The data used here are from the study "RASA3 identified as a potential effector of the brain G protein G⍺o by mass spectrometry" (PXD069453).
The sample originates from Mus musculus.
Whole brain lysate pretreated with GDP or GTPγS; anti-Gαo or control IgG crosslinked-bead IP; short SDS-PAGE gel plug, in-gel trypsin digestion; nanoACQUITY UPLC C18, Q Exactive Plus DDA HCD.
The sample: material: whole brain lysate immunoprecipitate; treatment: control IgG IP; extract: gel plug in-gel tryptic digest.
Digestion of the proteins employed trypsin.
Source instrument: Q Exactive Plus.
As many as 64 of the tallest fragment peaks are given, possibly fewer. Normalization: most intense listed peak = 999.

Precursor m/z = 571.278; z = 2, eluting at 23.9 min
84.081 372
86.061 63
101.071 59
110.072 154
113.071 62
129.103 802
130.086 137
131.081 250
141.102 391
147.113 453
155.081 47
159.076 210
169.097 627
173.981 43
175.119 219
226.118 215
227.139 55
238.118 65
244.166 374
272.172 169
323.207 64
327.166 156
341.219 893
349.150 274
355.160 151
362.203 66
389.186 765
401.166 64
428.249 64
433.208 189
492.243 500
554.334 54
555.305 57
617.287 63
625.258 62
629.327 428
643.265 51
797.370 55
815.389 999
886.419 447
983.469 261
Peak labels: 84.081 [Imm-K-17] | 129.103 [y1-18] | 130.086 [y1-17] | 131.081 [a2] | 141.102 [PA-28 internal] | 147.113 [y1] | 159.076 [b2] | 169.097 [PA internal] | 226.118 [PAG internal] | 227.139 [y2-17] | 238.118 [b3-18] | 244.166 [y2] | 323.207 [y3-18] | 327.166 [b4] | 341.219 [y3] | 355.160 [PAGE internal] | 428.249 [y4] | 492.243 [y11^2] | 629.327 [y7] | 815.389 [y9] | 886.419 [y10]
Possible sequences:
- GTPAGEGSGSPPK	99%
Formula: C47H76N14O19 | Theoretical neutral mass: 1140.5411 Da | Explained intensity: 73% | Cleavages seen: 8 of 12 | Protein: Alpha-adducin (Add1, Q9QYC0) | Protein positions: 357-369